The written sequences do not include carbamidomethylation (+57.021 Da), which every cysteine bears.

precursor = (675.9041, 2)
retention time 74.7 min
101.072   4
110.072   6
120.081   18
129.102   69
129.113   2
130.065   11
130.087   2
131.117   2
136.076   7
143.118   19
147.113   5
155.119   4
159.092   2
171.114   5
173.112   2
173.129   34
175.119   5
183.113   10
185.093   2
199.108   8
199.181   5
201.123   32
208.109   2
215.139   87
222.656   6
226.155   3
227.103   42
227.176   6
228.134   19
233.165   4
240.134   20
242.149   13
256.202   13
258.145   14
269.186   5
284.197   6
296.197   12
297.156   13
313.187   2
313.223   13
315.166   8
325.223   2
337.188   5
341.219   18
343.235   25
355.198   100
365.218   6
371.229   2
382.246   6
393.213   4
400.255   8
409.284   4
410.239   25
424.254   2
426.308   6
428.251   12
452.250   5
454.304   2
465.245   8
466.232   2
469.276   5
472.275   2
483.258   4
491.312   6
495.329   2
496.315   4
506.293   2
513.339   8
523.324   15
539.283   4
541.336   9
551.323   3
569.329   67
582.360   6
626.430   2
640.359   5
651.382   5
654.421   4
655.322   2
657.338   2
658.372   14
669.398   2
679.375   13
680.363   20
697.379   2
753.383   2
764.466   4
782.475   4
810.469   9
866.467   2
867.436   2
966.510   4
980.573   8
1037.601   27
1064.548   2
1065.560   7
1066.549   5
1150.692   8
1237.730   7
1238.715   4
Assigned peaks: y2 +PV 215.14; y3 +K 343.24; y4 +E 472.28; y5 +P 569.33; y6 +Q 697.38; y7 +L 810.47; y9 +GL 980.57; y10 +G 1037.60; y11 +L 1150.69; y12 +S 1237.73; b2 +LS 201.12; b4 +LG 371.23; b5 +G 428.25; b6 +L 541.34; b7 +L 654.42; b8 +Q 782.48; y3-18 325.22; y5-18 551.32; y6-18 679.38; y6-17 680.36; b2-18 183.11; b3-18 296.20; b5-18 410.24; b6-18 523.32; b8-18 764.47; a2 173.13; a5 400.26; a6 513.34; int. LG-28 143.12; int. LG 171.11; int. PE-28 199.11; int. LL-28 199.18; int. KP 226.16; int. PE 227.10; int. LL 227.18; int. LGG 228.13; int. EK-18 240.13; int. LQ 242.15; int. EK 258.15; int. GLL 284.20; int. SLGG 315.17; int. PEK-18 337.19; int. LGGL 341.22; int. PEK 355.20; int. PEKP 452.25; int. QPEK 483.26; immonium Q 101.07
Rank 1: LSLGGLLQPEKPV - very high
Modifications: none
Molecular formula: C62H107N15O18
Species: Homo sapiens
Order taken from the database: P12-V13

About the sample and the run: Organism(s): Homo sapiens. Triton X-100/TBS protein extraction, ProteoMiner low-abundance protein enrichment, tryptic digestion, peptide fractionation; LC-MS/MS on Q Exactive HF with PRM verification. Recorded for this sample: material: liver tissue; method: LC-MS/MS, Q Exactive HF. For these spectra the fragmentation method was HCD.